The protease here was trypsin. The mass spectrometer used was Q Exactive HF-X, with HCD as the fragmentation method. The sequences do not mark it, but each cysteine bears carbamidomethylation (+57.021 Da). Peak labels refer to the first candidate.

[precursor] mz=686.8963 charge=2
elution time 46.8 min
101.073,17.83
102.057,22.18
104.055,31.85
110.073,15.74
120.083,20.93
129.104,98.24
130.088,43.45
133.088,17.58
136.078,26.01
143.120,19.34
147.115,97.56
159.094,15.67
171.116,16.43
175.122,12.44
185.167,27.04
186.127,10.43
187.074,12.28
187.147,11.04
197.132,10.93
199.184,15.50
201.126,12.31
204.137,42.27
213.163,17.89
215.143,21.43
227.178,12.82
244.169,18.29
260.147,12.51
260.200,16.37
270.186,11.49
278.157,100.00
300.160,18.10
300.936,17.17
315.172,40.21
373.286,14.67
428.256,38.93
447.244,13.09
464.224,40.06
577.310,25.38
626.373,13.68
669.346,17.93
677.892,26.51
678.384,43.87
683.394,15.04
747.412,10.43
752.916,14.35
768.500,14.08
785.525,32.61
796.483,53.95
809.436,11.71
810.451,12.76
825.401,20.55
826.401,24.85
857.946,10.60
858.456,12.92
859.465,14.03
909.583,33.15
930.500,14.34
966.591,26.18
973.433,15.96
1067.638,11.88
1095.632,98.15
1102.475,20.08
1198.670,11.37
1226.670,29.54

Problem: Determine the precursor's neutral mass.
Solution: Taking the proton mass 1.00728 off the m/z and then multiplying by 2 gives 1371.778 Da.

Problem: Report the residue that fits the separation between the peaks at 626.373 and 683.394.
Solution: The separation is 57.021, consistent with glycine (G) at residue mass 57.021.

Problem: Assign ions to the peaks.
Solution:
y1 +K: 147.12
y2 +M: 278.16
y4 +GE: 464.22
y5 +L: 577.31
y7 +GI: 747.41
b5: 626.37
b6 +G: 683.39
b7 +I: 796.48
b9 +LG: 966.59
b10 +E: 1095.63
b11 +M: 1226.67
y1-H2O: 129.10
y1-NH3: 130.09
y2-H2O: 260.15
y8-H2O: 858.46
y11-H2O: 1198.67
a10: 1067.64
precursor-H2O 2+: 677.89
precursor-NH3 2+: 678.38
internal GI-CO: 143.12
internal GI: 171.12
internal EG: 187.07
internal LI-CO: 199.18
internal LI: 227.18
internal EGI: 300.16
imm E: 102.06
imm M: 104.06
y8-H2O M+1: 859.47

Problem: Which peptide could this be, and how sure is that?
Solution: RLINEGILGEMK
Assignment confidence: 0.99